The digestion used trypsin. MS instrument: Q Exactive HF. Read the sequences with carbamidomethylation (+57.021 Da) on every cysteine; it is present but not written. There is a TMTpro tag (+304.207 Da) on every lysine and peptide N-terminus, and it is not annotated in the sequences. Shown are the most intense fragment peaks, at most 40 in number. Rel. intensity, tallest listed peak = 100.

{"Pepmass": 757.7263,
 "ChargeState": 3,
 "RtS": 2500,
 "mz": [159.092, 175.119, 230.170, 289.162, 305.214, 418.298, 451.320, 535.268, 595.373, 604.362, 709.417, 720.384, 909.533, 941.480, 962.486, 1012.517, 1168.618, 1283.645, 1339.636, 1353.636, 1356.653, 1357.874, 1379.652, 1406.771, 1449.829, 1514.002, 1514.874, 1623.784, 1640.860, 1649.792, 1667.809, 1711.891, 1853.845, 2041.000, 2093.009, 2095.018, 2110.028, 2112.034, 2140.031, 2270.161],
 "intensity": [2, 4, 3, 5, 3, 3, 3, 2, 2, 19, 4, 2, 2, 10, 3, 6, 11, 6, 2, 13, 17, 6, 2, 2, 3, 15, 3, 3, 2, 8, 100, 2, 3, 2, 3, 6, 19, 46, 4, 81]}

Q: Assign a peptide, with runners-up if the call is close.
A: LADPTGEDRAPAAAAAAEGGR - firm

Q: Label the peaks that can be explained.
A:
1667.809	y18+
604.362	b3+
1168.618	y13+
941.480	y11+
1649.792	y18-H2O+
1283.645	y14+
1012.517	y12+
289.162	y3+
175.119	y1+
418.298	b1+
305.214	whole tag
1711.891	b15+
1640.860	b14+